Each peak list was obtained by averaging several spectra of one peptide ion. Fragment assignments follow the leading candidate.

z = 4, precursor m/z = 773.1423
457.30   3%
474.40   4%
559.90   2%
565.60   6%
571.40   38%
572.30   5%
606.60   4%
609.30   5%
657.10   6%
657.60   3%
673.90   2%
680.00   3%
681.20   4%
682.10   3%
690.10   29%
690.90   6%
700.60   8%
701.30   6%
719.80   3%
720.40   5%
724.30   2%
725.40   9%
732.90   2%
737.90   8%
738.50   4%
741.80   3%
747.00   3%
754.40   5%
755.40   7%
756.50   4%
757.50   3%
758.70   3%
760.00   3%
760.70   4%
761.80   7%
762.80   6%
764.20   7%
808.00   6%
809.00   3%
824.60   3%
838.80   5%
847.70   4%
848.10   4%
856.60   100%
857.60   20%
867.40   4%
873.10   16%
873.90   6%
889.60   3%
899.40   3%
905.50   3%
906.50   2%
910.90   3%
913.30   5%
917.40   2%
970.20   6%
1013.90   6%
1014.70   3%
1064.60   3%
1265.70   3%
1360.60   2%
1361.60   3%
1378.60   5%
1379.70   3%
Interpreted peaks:
571.40,b6+ or y16+++
690.10,b13++
700.60,y13++
701.30,b7-NH3+
725.40,y6-H2O+ or y20+++
808.00,y15++
856.60,y16++
873.10,y24+++
899.40,b9-H2O+
917.40,b9+
970.20,y18++
1064.60,b10+
1265.70,b12+
1361.60,b13-NH3+
1378.60,b13+
1379.70,b13+ isotope
Top hit: TGSNNPFAQFSNLPSQSTAPATKPM(+15.99)KPVR 99%
Mods: oxidation on M25
Matched intensity: 53%
Bonds covered: 8 of 28
Source protein: Epsin-1 (ent1, O74423)
Protein positions: 558-586
Protein's organism: Schizosaccharomyces pombe

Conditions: Derived from Schizosaccharomyces pombe. The fragments were produced by CID. MS2 resolution: low (0.5 m/z tolerance).